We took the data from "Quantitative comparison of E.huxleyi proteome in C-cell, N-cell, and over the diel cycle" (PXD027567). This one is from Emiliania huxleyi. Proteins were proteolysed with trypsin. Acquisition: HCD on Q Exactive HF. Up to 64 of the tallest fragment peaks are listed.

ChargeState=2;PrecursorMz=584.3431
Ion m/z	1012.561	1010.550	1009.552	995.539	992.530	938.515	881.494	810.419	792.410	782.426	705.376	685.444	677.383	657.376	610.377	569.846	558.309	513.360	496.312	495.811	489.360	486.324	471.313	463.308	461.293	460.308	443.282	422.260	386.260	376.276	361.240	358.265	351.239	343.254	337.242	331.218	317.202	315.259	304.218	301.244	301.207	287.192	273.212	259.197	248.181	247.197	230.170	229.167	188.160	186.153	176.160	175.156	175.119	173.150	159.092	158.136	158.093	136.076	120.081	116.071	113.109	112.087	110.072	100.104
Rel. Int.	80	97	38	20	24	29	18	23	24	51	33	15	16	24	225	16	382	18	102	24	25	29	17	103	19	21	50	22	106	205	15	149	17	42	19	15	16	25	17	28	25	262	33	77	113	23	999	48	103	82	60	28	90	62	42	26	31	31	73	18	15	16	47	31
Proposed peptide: [+229.1629]-GVGDFSK[+229.1629]
Assignment confidence: firm
Next best: none found
Modified residues: a TMT 6/10/11-plex tag on the N-terminus and a TMT 6/10/11-plex tag on K7 | Cleavages seen: 6 of 6 | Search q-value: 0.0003 | Protein match: Transketolase (EMIHUDRAFT_437959, R1DMT8) | Observed mass: 1166.672 Da | Order taken from the database: none
Fragment annotation: 120.08 is imm(F) | 230.17 is cleaved tag | 259.20 is a1 | 287.19 is b1 | 358.27 is a2 | 376.28 is y1 | 386.26 is b2 | 443.28 is b3 | 463.31 is y2 | 558.31 is b4 | 610.38 is y3 | 677.38 is a5 | 705.38 is b5 | 782.43 is y5 | 792.41 is b6 | 881.49 is y6